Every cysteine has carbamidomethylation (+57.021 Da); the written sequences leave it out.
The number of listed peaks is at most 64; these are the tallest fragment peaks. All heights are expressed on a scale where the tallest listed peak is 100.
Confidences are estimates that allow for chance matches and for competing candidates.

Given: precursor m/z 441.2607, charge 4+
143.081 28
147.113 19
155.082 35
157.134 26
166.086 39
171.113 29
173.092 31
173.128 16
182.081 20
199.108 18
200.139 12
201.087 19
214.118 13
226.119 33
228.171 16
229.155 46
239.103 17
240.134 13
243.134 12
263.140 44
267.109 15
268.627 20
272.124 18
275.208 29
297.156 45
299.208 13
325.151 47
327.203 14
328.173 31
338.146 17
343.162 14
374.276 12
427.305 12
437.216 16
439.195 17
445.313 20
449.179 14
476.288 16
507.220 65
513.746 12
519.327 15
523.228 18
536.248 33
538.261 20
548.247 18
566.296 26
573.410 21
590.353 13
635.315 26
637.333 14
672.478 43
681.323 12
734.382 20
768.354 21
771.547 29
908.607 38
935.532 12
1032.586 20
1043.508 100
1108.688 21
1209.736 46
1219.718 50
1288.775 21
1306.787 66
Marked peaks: y1 = 147.113; a2 = 173.092; b2 = 201.087; int(AAA) = 214.118; b3 = 272.124; y2 = 275.208; int(VKA) = 299.208; b4-H2O = 325.151; int(AAAL) = 327.203; int(AEH) = 338.146; b4 = 343.162; y3 = 374.276; y4-H2O = 427.305; int(AEHV) = 437.216; int(TAEH) = 439.195; y4 = 445.313; y9++ = 519.327; int(PTAEH) = 536.248; y5 = 573.410; int(PTAEHV) = 635.315; y6 = 672.478; y7 = 771.547; y8 = 908.607; y10 = 1108.688; y11 = 1209.736; y12-H2O = 1288.775; y12 = 1306.787
Proposed peptides: {"EAAALPTAEHVVKAVKK": "very strong, 99%"}
Modified residues: none; Molecular formula: C79H136N22O23; Precursor mass error: -0.7 ppm; Backbone bonds with an ion: 15 of 16; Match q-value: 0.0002; Protein match: Pyruvate dehydrogenase E1 component subunit beta, mitochondrial (pdhb-1, O44451); Position in protein: 331-347; Precursor neutral mass: 1761.014 Da; Peptide ends: one end was not made by the enzyme; Stretches of unproven order: E1-A2

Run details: The sample derives from Caenorhabditis elegans. Recorded for this sample: strain: syp-4::ha(ie29); gfp::cosa-1(meIs8); genotype: HA-tagged SYP-4, GFP-tagged COSA-1; material: meiotic nuclei from germline; time: young adult (48 hours after L1); medium: peptone-enriched nematode growth medium with E. coli OP50; treatment: bait: anti-HA antibody (SYP-4::HA); extract: anti-HA immunoprecipitation, in-gel digestion. The proteins were cleaved with chymotrypsin.